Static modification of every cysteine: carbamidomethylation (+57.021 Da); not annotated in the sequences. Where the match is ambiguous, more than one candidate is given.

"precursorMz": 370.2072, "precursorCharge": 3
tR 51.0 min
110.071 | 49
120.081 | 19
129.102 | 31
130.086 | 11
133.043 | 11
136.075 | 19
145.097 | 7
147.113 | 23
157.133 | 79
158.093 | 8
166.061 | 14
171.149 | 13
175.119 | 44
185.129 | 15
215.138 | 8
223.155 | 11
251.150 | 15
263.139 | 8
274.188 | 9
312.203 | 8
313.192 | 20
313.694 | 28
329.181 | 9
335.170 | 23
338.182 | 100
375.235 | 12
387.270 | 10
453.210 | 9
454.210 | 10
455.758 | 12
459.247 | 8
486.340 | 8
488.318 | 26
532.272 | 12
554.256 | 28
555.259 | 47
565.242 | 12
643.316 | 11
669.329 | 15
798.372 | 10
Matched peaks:
  175.119 y1+
  387.270 y3+
  486.340 y4+
  312.203 y5++
  455.758 y8++
  158.093 y1-NH3+
  110.071 imm. H
ID: TPTGEHVVLR
Confidence: 0.99
Close rivals: none
Molecular formula: C48H81N15O15
Theoretical neutral mass: 1107.6037 Da
Share of listed intensity explained: 17%
Protein's organism: Mus musculus
Neutral mass: 1107.600 Da

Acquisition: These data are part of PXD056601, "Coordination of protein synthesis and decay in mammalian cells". The sample comes from Mus musculus. Digestion protease: trypsin. Instrument = Orbitrap Exploris 480; fragmentation = HCD.